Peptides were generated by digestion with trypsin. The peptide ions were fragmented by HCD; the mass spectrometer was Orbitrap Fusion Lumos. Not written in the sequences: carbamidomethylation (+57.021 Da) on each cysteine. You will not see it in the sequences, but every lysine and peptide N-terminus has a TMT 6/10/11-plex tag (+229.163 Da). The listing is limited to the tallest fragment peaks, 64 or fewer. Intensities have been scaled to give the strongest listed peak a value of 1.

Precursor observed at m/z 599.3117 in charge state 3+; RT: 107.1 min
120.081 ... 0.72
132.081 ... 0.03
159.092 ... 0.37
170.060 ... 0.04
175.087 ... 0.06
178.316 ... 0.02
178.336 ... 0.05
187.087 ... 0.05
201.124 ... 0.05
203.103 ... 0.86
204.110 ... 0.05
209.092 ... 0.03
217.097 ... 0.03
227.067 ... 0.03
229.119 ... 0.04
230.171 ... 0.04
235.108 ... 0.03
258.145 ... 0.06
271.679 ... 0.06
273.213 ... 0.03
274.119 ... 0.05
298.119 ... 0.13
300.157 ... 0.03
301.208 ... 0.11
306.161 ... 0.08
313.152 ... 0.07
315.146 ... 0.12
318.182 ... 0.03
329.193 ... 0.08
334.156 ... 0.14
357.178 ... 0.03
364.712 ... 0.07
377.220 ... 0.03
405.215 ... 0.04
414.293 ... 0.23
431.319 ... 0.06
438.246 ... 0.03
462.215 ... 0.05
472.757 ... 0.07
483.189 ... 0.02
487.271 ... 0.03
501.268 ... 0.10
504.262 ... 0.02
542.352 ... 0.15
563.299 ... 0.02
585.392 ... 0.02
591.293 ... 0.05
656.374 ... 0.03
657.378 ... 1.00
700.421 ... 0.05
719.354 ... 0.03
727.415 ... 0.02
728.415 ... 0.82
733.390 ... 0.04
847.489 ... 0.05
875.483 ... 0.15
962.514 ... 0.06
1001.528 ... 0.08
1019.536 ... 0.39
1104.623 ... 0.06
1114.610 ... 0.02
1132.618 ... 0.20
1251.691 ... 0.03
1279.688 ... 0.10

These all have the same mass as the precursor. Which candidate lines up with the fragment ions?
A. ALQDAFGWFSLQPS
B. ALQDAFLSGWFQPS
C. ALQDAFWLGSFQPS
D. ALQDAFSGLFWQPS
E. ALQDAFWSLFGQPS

Result: D, ALQDAFSGLFWQPS.

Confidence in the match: 0.99
Ion assignments:
657.378 → b4
203.103 → y2
728.415 → b5
120.081 → immonium F
1019.536 → b8
159.092 → immonium W
414.293 → b2
1132.618 → b9
875.483 → b6
542.352 → b3
334.156 → internal FW
315.146 → internal WQ
301.208 → b1
1279.688 → b10
306.161 → internal FW-CO
1001.528 → b8-H2O
313.152 → y3-H2O
962.514 → b7
258.145 → internal SGL
1104.623 → a9
847.489 → a6
462.215 → internal FWQ
700.421 → a5
230.171 → cleaved tag
405.215 → internal FSGL
357.178 → internal LQD
318.182 → internal GLF
273.213 → a1
217.097 → internal FS-H2O
235.108 → internal FS
1251.691 → a10
504.262 → internal GLFW
1114.610 → b9-H2O